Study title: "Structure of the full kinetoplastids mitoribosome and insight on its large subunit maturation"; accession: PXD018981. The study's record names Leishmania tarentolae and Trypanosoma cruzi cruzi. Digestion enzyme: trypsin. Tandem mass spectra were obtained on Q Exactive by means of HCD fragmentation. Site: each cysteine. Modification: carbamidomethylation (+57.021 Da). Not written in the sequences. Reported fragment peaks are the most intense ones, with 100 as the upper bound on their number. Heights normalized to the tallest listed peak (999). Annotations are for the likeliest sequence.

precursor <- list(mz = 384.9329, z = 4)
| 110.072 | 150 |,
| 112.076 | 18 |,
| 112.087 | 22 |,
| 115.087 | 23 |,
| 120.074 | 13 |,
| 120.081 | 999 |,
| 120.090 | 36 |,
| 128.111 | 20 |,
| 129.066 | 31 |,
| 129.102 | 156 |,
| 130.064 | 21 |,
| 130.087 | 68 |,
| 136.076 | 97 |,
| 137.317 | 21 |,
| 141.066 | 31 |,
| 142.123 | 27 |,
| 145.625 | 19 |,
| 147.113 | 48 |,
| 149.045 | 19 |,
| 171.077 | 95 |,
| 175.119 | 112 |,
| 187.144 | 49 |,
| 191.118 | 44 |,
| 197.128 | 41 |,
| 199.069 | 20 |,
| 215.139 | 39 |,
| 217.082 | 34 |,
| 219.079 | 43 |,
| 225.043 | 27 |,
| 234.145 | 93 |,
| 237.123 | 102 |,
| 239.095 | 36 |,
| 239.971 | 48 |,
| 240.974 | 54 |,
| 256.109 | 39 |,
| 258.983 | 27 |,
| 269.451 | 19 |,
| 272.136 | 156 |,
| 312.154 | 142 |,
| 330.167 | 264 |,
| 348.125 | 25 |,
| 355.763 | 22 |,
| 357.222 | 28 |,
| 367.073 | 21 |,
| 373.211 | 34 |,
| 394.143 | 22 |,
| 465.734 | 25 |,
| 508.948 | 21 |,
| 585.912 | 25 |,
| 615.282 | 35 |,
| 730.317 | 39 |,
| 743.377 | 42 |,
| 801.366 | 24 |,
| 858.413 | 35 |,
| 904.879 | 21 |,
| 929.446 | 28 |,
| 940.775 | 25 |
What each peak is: 120.08 immonium F; 330.17 b3+; 129.10 y1-H2O+; 110.07 immonium H; 312.15 b3-H2O+; 234.15 y2+; 130.09 y1-NH3+; 187.14 a2+; 147.11 y1+; 743.38 y6+; 197.13 b2-H2O+; 215.14 b2+; 858.41 y7+; 217.08 internal-TD; 929.45 y8+; 348.13 internal-TDM; 394.14 internal-DMF; 112.09 immonium R-NH3
Sequence: LTDMFADSERHSK
Confidence: 99%
Theoretical neutral mass: 1535.7038 Da; Precursor mass error: -0.9 ppm; Intensity explained: 60%; Bond coverage: 7 of 12; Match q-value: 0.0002; Protein: tRNA pseudouridine synthase A-like protein (LtaPh_1909300, A0A640KFM5); Organism: Leishmania tarentolae; Neutral mass: 1535.702 Da; Order taken from the database: L1-T2, M4-F5, S8-H11